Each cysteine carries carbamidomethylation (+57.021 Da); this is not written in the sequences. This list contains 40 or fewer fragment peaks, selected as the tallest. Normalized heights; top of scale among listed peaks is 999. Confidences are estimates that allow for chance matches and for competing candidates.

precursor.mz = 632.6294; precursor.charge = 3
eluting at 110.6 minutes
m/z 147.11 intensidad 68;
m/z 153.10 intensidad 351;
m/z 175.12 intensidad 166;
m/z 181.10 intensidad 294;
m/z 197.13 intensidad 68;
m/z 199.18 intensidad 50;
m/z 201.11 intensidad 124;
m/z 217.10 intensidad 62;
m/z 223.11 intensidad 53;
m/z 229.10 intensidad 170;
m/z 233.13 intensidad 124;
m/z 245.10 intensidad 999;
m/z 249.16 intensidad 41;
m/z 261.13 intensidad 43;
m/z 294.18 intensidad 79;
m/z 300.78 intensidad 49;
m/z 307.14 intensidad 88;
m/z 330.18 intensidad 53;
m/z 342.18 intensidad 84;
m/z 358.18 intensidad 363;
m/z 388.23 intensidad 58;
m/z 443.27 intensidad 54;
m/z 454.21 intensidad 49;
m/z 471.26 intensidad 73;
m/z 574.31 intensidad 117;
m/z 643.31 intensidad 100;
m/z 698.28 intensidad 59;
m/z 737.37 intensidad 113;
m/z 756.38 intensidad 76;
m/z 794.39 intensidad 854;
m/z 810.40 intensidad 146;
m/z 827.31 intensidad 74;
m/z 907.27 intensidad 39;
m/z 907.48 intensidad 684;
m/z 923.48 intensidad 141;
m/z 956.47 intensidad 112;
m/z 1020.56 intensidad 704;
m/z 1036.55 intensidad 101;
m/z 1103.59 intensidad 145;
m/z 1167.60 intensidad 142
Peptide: LRDEELAELEDEFCK
Confidence: 0.90
Formula: C80H126N20O31S; Theoretical neutral mass: 1894.8619 Da; Share of listed intensity explained: 11%; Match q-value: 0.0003; Taxon: Rattus norvegicus
Marked peaks:
y1: 147.11
y2: 307.14
y3: 454.21
b5: 643.31
y5: 698.28
b6: 756.38
b7-NH3: 810.40
y6: 827.31
b8: 956.47

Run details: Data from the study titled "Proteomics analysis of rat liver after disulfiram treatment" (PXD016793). Species: Rattus norvegicus. Sample conditions: strain: Sprague-Dawley; material: liver; treatment: none (standard diet alone); dose: 0 mg/kg body weight; medium: standard diet; time: 12 weeks. Proteins were subjected to digestion with trypsin. Instrument: Q Exactive, HCD.